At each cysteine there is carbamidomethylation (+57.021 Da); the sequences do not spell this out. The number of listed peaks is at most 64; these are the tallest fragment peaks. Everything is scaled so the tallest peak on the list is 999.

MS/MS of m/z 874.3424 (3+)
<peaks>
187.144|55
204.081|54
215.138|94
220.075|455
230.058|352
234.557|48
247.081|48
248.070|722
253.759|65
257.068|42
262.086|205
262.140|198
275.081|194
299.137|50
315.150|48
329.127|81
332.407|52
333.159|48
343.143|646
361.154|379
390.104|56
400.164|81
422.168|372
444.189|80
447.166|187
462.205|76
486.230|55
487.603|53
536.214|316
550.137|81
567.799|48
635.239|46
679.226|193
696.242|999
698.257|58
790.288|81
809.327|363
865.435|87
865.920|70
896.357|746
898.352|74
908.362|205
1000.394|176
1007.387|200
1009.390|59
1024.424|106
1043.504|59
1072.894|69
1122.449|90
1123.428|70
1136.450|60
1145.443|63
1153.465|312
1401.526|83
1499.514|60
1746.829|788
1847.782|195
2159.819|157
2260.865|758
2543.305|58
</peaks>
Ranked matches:
- CSITCNAGKNDSCEQSICNCDK - 99%
Monoisotopic mass: 2620.0080 Da
Bond coverage: 12 of 21
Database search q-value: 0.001
From protein: Phospholipase A2-like central domain-containing protein (NEMVEDRAFT_v1g39271, A7RYD7)
Taxon: Nematostella vectensis
Measured neutral mass: 2620.005 Da
Order not shown by the fragments: C1-S2, N6-C13, D21-K22
Marked peaks:
mz,ion
187.144,int. IT-CO
215.138,int. IT
220.075,a2
230.058,b2-H2O
248.070,b2
262.086,int. TC
262.140,y2
275.081,int. CN
333.159,a3
343.143,b3-H2O
361.154,b3
390.104,int. NCD
422.168,y3
444.189,b4-H2O
447.166,int. TCNA
462.205,b4
536.214,y4
550.137,int. CNCD
679.226,y5-NH3
696.242,y5
790.288,b7-NH3
809.327,y6
896.357,y7
1000.394,y17^2+
1007.387,y8-NH3
1024.424,y8
1153.465,y9
2159.819,y18
2260.865,y19

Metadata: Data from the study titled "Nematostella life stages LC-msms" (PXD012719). This sample is of Nematostella vectensis origin. The enzyme used for digestion was trypsin. Analysis was carried out on Q Exactive. Where isotope peaks gave a fragment's charge, it was converted to its singly charged m/z.